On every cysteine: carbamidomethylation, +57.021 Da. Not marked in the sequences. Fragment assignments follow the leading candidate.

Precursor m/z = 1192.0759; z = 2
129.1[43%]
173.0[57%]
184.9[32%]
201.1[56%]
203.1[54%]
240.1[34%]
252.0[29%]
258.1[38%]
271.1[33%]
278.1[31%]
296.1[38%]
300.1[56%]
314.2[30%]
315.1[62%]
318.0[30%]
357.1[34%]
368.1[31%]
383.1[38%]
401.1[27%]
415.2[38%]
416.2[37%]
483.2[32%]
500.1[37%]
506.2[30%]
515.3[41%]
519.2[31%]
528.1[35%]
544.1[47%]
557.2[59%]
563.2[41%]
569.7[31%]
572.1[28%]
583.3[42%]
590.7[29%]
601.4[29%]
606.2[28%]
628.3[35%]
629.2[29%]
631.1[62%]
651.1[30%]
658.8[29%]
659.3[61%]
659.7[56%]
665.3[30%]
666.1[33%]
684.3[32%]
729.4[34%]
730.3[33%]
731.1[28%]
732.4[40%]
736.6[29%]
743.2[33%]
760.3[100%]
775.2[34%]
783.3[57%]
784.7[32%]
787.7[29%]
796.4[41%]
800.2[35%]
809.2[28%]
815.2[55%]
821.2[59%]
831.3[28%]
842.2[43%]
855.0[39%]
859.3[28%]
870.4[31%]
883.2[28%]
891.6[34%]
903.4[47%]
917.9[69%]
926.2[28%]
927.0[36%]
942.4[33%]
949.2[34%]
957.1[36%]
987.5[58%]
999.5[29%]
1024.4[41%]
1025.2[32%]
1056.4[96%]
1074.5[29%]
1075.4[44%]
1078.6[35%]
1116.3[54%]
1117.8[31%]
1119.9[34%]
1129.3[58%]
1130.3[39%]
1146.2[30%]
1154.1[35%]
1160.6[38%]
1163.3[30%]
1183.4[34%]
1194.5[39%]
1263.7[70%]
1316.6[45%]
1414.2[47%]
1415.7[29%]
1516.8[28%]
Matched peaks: 651.1 y6; 201.1 b2; 300.1 b3; 557.2 b5; 783.3 b7; 870.4 b8; 1056.4 b10; 1316.6 b12; 658.8 b12 2+; 1415.7 b13; 1516.8 b14; 173.0 a2; 401.1 a4
Candidate: SLVEKPESSVMEVTSETTETVT (90%)
Molecular formula: C99H167N23O42S | Error: +0.5 ppm | Backbone bonds with an ion: 10 of 21 | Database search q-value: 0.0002 | Protein: Large ribosomal subunit protein bL21 (rplU, Q10ZG6) | Protein's organism: Trichodesmium erythraeum | Neutral mass: 2382.137 Da | Residues the ladder does not order: S1-L2, E4-K5, P6-E7, S9-V10, M11-E12, S15-E16, T17-T22

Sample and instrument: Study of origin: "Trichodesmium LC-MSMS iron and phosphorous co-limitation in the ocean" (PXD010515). Origin (species): Trichodesmium erythraeum IMS101. Experimental condition: strain: IMS101. Protease used: trypsin. Data acquired on Orbitrap Fusion. Fragment tolerance: 0.5 m/z.